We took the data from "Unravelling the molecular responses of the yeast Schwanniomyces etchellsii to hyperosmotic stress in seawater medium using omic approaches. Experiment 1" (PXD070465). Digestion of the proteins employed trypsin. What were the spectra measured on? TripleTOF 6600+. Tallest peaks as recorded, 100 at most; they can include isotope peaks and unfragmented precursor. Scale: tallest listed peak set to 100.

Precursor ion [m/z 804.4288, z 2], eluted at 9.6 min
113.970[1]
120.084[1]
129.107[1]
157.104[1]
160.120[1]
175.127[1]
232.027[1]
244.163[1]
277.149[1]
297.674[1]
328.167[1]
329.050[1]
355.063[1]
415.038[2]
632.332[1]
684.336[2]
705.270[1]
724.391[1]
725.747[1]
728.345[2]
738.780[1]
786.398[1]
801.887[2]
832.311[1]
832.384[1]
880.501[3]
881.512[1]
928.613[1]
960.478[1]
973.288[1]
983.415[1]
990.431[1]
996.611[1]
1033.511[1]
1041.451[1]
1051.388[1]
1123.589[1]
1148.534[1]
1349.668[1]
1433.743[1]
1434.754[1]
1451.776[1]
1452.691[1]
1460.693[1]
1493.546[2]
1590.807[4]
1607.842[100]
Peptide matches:
1. IKNEQDSTLTFRR [tentative]
Assigned peaks:
y7 880.501
y9 1123.589
b6 728.345
b12 1433.743
y11-NH3 1349.668
parent 1607.842
y7 iso1 881.512